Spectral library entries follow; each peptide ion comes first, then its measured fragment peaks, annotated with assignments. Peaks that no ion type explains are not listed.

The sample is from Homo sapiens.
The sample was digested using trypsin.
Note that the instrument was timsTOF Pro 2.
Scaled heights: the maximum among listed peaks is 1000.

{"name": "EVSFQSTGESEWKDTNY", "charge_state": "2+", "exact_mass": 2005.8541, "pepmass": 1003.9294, "mz": [316.149, 445.207, 459.215, 577.244, 591.268, 640.291, 678.306, 761.339, 826.363, 836.381, 913.388, 947.399, 965.412, 1042.441, 1171.486, 1228.496, 1416.558, 1544.642, 1691.720, 2006.859], "intensity": [12, 25, 11, 12, 41, 69, 23, 16, 50, 11, 16, 28, 33, 49, 14, 23, 13, 59, 45, 1000], "assignment": ["b3", "b4-18", "internal KDTN", "y9-18^2", "b5", "y5", "b6", "b7-18", "y6", "b8", "b16^2", "b9-18", "b9", "y8", "y9", "y10", "y12", "y13", "y14", "precursor"]}
ID confidence: 99%

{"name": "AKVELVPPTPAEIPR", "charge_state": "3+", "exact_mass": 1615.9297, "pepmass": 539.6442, "mz": [341.701, 428.243, 441.269, 514.293, 541.340, 585.337, 595.356, 640.410, 682.386, 737.448, 765.422, 783.447, 862.474, 880.490, 935.549, 959.529, 977.553], "intensity": [68, 133, 46, 124, 194, 314, 57, 571, 1000, 284, 49, 125, 194, 154, 178, 571, 458], "assignment": ["y6^2", "b4", "internal VELV", "y4", "b5", "y5", "y11^2", "b6", "y6", "b7", "y7-18", "y7", "y8-18", "y8", "b9", "y9-18", "y9"]}
ID confidence: 99%

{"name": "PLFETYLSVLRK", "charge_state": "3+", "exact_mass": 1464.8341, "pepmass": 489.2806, "mz": [265.120, 286.184, 416.293, 456.291, 469.242, 487.263, 515.365, 570.292, 588.306, 602.393, 628.348, 651.850, 697.473, 715.480, 733.355, 751.371, 846.438, 878.551, 962.564, 979.590], "intensity": [23, 39, 83, 57, 32, 137, 66, 249, 232, 1000, 77, 25, 28, 413, 121, 96, 31, 106, 53, 74], "assignment": ["internal TY", "y2-17", "y3", "internal SVLR", "b4-18", "b4", "y4", "b5-18", "b5", "y5", "y10^2", "b11-17^2", "y6-18", "y6", "b6-18", "b6", "b7-18", "y7", "y8-17", "y8"]}
ID confidence: 99%

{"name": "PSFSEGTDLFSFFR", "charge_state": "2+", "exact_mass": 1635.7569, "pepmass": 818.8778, "mz": [314.149, 530.221, 548.227, 556.284, 703.359, 706.296, 816.430, 821.321, 931.457, 934.403, 1032.510, 1089.533, 1305.598, 1636.753], "intensity": [17, 25, 39, 17, 64, 19, 19, 18, 33, 27, 34, 46, 78, 1000], "assignment": ["b3-18", "b5-18", "b5", "y4", "y5", "b7", "y6", "b8", "y7", "b9", "y8", "y9", "y11", "precursor"]}
ID confidence: 99%

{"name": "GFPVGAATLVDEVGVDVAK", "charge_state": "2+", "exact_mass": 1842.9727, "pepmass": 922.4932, "mz": [218.146, 396.223, 432.245, 529.271, 572.319, 588.323, 600.309, 701.359, 713.396, 814.448, 816.441, 913.508, 931.459, 1030.536, 1143.625, 1256.651, 1315.711, 1386.740, 1443.745, 1621.879, 1639.883, 1843.978], "intensity": [14, 34, 17, 68, 61, 32, 94, 35, 18, 13, 83, 76, 36, 136, 88, 14, 40, 40, 47, 64, 1000, 417], "assignment": ["y2", "internal PVGAA", "y4", "b6", "y11^2", "y6", "b7", "b8", "y15-18^2", "b9", "y8", "b10", "y9", "y10", "y11", "b13", "y13", "y14", "y15", "y17-18", "y17", "precursor"]}
ID confidence: 99%